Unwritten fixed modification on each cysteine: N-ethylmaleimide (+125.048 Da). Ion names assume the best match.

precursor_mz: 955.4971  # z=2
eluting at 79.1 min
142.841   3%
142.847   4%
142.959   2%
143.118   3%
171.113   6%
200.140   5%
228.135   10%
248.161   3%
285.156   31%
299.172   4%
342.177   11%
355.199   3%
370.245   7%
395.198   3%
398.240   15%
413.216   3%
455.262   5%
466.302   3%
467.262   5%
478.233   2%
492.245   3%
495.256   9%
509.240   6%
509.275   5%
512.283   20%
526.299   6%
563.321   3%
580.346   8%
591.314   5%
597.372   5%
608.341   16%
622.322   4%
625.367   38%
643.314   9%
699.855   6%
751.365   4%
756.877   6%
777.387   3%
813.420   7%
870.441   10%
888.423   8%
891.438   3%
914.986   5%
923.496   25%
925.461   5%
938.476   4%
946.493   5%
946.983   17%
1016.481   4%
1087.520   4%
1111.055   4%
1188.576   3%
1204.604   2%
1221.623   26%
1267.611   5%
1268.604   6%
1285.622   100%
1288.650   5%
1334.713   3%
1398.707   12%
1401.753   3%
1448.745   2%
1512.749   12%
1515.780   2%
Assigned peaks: [(1285.622, "y11"), (625.367, "b6"), (285.156, "b3"), (1221.623, "y11-CH4SO"), (923.496, "prec-CH4SO 2+"), (512.283, "b5"), (946.983, "prec-NH3 2+"), (608.341, "b6-NH3"), (398.240, "b4"), (1398.707, "y12"), (1512.749, "y13"), (342.177, "NLN internal"), (228.135, "NL internal"), (870.441, "y15 2+"), (495.256, "b5-NH3"), (643.314, "y11 2+"), (888.423, "y7"), (370.245, "a4"), (813.420, "y14 2+"), (171.113, "b2"), (509.240, "y4"), (1268.604, "y11-NH3"), (699.855, "y12 2+"), (756.877, "y13 2+"), (597.372, "a6"), (946.493, "prec-H2O 2+"), (1267.611, "y11-H2O"), (200.140, "NL-CO internal"), (455.262, "NLNL internal"), (622.322, "y5"), (1016.481, "y8"), (751.365, "y6"), (1087.520, "y9"), (248.161, "y2"), (1401.753, "b13"), (143.118, "a2"), (1188.576, "y10"), (1334.713, "y12-CH4SO"), (395.198, "y3"), (1448.745, "y13-CH4SO"), (1515.780, "b14")]
Top candidate: AVNLNLPTAQHELNM[Oxidation]TK (secure)
Modifications: oxidation on M15
Chemical formula: C81H136N24O27S
Precursor error: +3.6 ppm
Share of listed intensity explained: 84%
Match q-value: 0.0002
Neutral mass: 1908.980 Da

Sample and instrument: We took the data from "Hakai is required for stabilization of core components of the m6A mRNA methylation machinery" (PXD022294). The sample was sourced from Drosophila melanogaster. Sample details: strain: S2R+; material: cells; silac mix: Hakai knockdown (heavy) vs lacZ control knockdown (light), forward. Digestion was done with trypsin. The instrument was Q Exactive Plus, and the fragmentation method was HCD.